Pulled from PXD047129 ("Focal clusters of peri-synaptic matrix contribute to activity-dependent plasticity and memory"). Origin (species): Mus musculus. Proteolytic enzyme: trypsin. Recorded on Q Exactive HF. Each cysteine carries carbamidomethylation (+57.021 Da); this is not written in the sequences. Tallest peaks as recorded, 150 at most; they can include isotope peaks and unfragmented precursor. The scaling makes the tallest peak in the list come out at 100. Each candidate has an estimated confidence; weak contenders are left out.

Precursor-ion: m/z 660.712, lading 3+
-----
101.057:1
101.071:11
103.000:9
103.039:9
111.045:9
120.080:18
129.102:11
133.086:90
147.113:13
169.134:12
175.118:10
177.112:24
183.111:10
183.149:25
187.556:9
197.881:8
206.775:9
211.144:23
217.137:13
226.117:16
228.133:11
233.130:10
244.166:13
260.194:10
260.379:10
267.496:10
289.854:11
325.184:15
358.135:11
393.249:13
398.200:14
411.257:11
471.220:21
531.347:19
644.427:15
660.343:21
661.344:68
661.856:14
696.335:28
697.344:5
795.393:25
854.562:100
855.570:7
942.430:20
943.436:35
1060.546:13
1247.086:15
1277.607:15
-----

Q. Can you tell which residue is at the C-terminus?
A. Lysine (K).

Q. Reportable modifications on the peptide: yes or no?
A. Reportable modification: yes; oxidation on M8.

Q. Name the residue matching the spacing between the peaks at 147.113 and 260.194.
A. Peak-to-peak difference 113.081; matches leucine or isoleucine (L/I), residue mass 113.084.

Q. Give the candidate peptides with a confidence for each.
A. INQDPQVM(+15.99)LAPLISIALK
Match confidence: firm
Next best: none

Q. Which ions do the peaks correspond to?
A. imm. Q 101.071, y1-H2O 129.102, y1 147.113, b2 228.133, y2 260.194, PQV internal 325.184, NQD internal 358.135, PLIS internal 411.257, b4 471.220, y5 531.347, y6 644.427, b6 696.335, b6 isotope 697.344, b7 795.393, y8 854.562, y8 isotope 855.570, b8 942.430

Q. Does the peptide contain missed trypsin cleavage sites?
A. The peptide contains none.

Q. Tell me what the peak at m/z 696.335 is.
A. Ion: b6. m/z: 696.335. Corresponds to the first 6 residues (INQDPQ), charge 1+.

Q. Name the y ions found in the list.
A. y1, y2, y5, y6 and y8.